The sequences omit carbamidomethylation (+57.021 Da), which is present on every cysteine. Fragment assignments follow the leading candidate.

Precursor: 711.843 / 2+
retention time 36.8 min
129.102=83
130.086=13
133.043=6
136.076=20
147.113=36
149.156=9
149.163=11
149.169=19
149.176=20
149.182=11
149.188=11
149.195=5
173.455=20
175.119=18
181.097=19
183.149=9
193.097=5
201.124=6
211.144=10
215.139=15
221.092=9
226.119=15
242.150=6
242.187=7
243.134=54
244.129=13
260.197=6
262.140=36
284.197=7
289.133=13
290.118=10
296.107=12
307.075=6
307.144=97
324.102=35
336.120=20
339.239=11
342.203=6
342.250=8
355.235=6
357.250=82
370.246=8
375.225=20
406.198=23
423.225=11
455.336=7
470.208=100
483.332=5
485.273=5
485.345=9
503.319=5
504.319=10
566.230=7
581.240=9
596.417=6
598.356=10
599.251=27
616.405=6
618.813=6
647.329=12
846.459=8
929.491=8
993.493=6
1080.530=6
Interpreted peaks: {"y1-H2O": 129.102, "y1-NH3": 130.086, "y1": 147.113, "y2-H2O": 244.129, "y2": 262.140, "y3": 375.225, "y4": 503.319, "y5": 616.405, "y10^2": 618.813, "y7": 846.459, "y8-CH4SO": 929.491, "y8": 993.493}
Call: ADDKM[Oxidation]DDIKLDK
Certainty: 90%
Mods: oxidation on M5 | Calculated monoisotopic mass: 1421.6708 Da | Backbone bonds with an ion: 8 of 11 | Source protein: Elongation factor P (efp, Q8R5X5) | Position in protein: 56-67 | Taxon: Fusobacterium nucleatum | Observed mass: 1421.671 Da | Residues whose order the peaks leave open: A1-D2, D3-K4

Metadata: The sample was taken from Fusobacterium nucleatum subsp. nucleatum ATCC 23726. Recorded for this sample: strain: ATCC 23726; material: cells; genome: NZ_CP028109.1. The protein sample was treated with trypsin for digestion. The instrument was Orbitrap Fusion, and the fragmentation method was HCD.